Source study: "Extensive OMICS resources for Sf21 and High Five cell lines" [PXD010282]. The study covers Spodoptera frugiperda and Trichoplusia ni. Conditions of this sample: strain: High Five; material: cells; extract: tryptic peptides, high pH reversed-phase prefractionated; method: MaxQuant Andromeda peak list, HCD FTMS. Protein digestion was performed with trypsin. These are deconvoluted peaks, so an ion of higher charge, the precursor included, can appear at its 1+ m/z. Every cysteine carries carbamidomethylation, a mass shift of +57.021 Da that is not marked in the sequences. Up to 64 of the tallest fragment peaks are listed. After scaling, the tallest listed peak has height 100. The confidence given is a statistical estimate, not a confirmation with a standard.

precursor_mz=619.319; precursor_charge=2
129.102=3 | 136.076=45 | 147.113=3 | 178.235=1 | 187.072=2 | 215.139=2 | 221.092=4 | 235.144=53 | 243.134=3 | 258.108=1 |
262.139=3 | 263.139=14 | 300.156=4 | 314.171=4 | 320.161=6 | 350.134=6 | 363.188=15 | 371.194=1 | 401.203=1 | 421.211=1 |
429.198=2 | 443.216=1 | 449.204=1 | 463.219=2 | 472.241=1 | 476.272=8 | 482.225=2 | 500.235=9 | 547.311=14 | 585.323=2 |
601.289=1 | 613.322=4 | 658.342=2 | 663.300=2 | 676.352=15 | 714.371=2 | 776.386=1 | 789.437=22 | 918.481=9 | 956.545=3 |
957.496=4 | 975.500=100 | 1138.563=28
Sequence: VYGELEAITDK, confident
Molecular formula: C55H88N12O20; Monoisotopic mass: 1236.6238 Da; Explained intensity: 92%; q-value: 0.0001; Protein: Myc box-dependent-interacting protein 1 isoform X1 (LOC113500413, A0A7E5W928); Residues: 225-235
Peak identities:
  975.500 y9
  235.144 a2
  136.076 Imm-Y
  1138.563 y10
  789.437 y7
  676.352 y6
  363.188 y3
  547.311 y5
  263.139 b2
  918.481 y8
  476.272 y4
  320.161 b3
  350.134 internal YGE
  957.496 y9-H2O
  221.092 internal YG
  314.171 internal LEA
  300.156 internal GEL
  262.139 y2
  147.113 y1
  129.102 y1-H2O
  243.134 internal EL
  187.072 internal GE
  658.342 y6-H2O
  429.198 internal GELE
  215.139 internal IT
  463.219 internal YGEL
  449.204 b4
  421.211 a4
  443.216 internal ELEA
  401.203 internal AITD